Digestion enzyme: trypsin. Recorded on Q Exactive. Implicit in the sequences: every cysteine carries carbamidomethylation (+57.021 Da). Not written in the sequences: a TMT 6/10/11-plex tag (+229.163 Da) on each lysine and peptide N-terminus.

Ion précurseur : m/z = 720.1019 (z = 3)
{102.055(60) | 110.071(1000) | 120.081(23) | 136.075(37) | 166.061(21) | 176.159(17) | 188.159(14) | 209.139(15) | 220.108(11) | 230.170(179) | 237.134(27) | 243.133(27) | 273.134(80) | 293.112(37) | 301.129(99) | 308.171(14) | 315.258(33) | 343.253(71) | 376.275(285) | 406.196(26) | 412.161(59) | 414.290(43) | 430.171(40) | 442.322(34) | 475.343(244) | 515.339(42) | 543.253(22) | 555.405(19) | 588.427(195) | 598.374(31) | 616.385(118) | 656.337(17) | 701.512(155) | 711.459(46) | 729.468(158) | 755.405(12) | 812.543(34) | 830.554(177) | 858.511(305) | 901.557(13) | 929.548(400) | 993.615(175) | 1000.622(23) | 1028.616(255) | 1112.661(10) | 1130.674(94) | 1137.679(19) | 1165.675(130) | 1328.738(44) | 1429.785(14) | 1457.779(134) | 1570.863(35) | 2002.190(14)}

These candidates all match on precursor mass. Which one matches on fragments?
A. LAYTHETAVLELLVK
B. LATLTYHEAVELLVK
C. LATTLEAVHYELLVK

C - LATTLEAVHYELLVK. Tally of matched b and y ions: 10 for A, 12 for B and 19 for C.

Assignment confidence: confident
Annotation: {"102.055": "immonium E", "110.071": "immonium H", "136.075": "immonium Y", "209.139": "int(VH-CO)", "230.170": "intact tag", "237.134": "int(VH)", "243.133": "int(LE)", "273.134": "int(HY-CO)", "293.112": "int(YE)", "301.129": "int(HY)", "308.171": "int(AVH)", "315.258": "a1+", "343.253": "b1+", "376.275": "y1+", "406.196": "int(YEL)", "412.161": "int(HYE-H2O)", "414.290": "b2+", "430.171": "int(HYE)", "475.343": "y2+", "515.339": "b3+", "543.253": "int(HYEL)", "588.427": "y3+", "598.374": "b4-H2O+", "616.385": "b4+", "701.512": "y4+", "711.459": "b5-H2O+", "729.468": "b5+", "812.543": "y5-H2O+", "830.554": "y5+", "858.511": "b6+", "901.557": "a7+", "929.548": "b7+", "993.615": "y6+", "1000.622": "a8+", "1028.616": "b8+", "1112.661": "y7-H2O+", "1130.674": "y7+", "1137.679": "a9+", "1165.675": "b9+", "1328.738": "b10+", "1429.785": "a11+", "1457.779": "b11+", "1570.863": "b12+"}